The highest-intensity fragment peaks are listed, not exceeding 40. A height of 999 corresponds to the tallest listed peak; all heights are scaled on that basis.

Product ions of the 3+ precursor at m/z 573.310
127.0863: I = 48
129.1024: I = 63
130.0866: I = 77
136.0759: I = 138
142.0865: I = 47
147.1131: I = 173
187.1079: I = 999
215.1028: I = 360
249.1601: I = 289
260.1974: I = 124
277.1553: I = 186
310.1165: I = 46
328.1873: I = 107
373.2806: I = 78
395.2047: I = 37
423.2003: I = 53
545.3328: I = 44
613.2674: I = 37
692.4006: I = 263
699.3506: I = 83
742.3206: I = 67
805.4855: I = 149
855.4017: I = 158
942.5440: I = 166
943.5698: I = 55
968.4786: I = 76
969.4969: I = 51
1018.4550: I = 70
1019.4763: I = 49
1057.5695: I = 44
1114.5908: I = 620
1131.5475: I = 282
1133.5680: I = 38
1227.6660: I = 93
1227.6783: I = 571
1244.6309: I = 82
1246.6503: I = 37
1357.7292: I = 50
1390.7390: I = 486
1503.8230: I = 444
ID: DVLYIGDHIFGDILK (prob. 99%)
Mods: none
Monoisotopic mass: 1716.9087 Da
Explained intensity: 80%
Backbone bonds with an ion: 12 of 14
Source protein: Cytosolic purine 5'-nucleotidase isoform X1 (LOC113497953, A0A7E5VZ43)
Protein positions: 399-413
Precursor neutral mass: 1716.908 Da
Stretches of unproven order: D1-V2, G11-D12
Explained peaks: y1 +K = 147.1131, y2 +L = 260.1974, y3 +I = 373.2806, y5 +GD = 545.3328, y6 +F = 692.4006, y7 +I = 805.4855, y8 +H = 942.5440, y9 +D = 1057.5695, y10 +G = 1114.5908, y11 +I = 1227.6783, y12 +Y = 1390.7390, y13 +L = 1503.8230, b2 +DV = 215.1028, b3 +L = 328.1873, y1-H2O = 129.1024, y1-NH3 = 130.0866, a2 = 187.1079, internal LY-CO = 249.1601, internal LY = 277.1553, internal GDH = 310.1165, internal IGDH = 423.2003, Imm-Y = 136.0759

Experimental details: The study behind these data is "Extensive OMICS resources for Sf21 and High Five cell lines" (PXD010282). Organisms in this study: Spodoptera frugiperda and Trichoplusia ni. Sample conditions: strain: High Five; material: cells; extract: tryptic peptides, high pH reversed-phase prefractionated; method: MaxQuant Andromeda peak list, HCD FTMS. The peptides come from proteins digested with trypsin. Note that fragments of known charge are reported as if singly charged.